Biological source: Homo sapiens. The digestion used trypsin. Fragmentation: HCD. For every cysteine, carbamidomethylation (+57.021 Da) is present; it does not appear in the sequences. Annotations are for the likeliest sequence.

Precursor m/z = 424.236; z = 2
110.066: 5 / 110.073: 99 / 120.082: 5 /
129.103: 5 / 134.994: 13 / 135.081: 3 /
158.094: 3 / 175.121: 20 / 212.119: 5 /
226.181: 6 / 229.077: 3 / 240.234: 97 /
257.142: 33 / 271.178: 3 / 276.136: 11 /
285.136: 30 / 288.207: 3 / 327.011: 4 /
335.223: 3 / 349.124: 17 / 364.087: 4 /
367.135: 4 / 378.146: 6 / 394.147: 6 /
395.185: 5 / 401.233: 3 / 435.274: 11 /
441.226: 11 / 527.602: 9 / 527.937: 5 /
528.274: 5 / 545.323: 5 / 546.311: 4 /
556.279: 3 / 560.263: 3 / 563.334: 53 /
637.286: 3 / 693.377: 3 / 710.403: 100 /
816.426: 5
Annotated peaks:
110.073  immonium H
120.082  immonium F
158.094  y1-NH3
175.121  y1
257.142  a2
271.178  y2-NH3
276.136  int(FQ)
285.136  b2
288.207  y2
395.185  b3-H2O
435.274  y3
545.323  y4-H2O
546.311  y4-NH3
560.263  b4
563.334  y4
693.377  y5-NH3
710.403  y5
Match: HFQFLR
Match confidence: confident, 99%
PTMs: none
Calculated mass: 846.4501 Da
Explained intensity: 64%
Bonds covered: 5 of 5
Order not shown by the fragments: none